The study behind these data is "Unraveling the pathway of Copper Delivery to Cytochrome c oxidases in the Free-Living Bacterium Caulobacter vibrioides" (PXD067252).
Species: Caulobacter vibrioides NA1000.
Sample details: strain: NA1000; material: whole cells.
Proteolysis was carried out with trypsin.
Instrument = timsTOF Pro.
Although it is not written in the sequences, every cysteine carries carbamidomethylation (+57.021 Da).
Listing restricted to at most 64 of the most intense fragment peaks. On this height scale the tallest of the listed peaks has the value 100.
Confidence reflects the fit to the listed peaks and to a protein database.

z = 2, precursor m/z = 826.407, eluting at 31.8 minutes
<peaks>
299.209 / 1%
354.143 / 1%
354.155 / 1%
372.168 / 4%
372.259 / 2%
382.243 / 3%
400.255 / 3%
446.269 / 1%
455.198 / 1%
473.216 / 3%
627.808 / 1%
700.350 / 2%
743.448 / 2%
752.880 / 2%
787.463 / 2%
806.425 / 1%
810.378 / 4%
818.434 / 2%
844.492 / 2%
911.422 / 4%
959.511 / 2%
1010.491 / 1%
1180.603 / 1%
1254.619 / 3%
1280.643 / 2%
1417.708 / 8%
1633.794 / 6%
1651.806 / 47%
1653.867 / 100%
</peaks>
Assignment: FSHTGYGDEIVAISR (90%)
Modifications: none | Calculated mass: 1650.8002 Da | Matched intensity: 36% | Bonds covered: 7 of 14 | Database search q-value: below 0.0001
Labelled peaks: 354.155 b(3)-H2O, 372.168 b(3), 446.269 y(4), 455.198 b(4)-H2O, 473.216 b(4), 700.350 y(13)-H2O 2+, 752.880 y(14) 2+, 787.463 y(7), 959.511 y(9), 1280.643 y(12), 1417.708 y(13), 1651.806 parent